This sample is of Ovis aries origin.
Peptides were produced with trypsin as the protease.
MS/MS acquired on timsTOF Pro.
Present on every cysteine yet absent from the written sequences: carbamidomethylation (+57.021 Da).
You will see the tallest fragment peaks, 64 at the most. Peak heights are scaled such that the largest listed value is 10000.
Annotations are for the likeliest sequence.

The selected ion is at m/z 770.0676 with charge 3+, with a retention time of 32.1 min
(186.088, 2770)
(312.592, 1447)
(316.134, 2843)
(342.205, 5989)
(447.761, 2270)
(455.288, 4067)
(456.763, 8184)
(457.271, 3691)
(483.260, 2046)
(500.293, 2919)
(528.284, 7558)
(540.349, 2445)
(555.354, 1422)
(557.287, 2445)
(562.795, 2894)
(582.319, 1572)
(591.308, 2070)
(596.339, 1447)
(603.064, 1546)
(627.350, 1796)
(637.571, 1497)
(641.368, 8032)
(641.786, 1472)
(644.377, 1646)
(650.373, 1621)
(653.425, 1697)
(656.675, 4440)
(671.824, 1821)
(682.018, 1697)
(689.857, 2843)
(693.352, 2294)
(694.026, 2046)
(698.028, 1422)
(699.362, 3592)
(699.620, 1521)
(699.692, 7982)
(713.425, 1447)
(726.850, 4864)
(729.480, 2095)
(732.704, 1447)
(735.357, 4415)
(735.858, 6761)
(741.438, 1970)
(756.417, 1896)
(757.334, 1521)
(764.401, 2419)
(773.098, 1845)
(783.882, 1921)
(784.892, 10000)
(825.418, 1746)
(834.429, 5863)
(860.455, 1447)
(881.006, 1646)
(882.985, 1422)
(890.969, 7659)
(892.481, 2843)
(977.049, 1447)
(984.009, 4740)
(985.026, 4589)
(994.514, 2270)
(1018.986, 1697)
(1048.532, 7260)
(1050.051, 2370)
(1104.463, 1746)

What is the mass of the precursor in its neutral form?
2307.181 Da, from (m/z − 1.00728) × 3.

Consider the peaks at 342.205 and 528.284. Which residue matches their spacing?
The spacing of 186.079 matches tryptophan (W), whose residue mass is 186.079.

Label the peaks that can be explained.
b3+ at 342.21; y8-H2O++ at 447.76; y8++ at 456.76; b4+ at 528.28; y10++ at 562.80; y5-H2O+ at 582.32; y11++ at 591.31; b5+ at 641.37; y13-NH3++ at 726.85; y13++ at 735.36; y13++ iso1 at 735.86; y6+ at 756.42; prec-NH3+++ at 764.40; y14++ at 784.89; y15-H2O++ at 825.42; y15++ at 834.43; y16++ at 890.97; y17++ at 984.01; y18++ at 1048.53

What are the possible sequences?
LVEWIVVQCGPDVGRPDRGR
Estimated confidence: 99%

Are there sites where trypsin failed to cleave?
Cleavage was missed after R18, for a total of 1.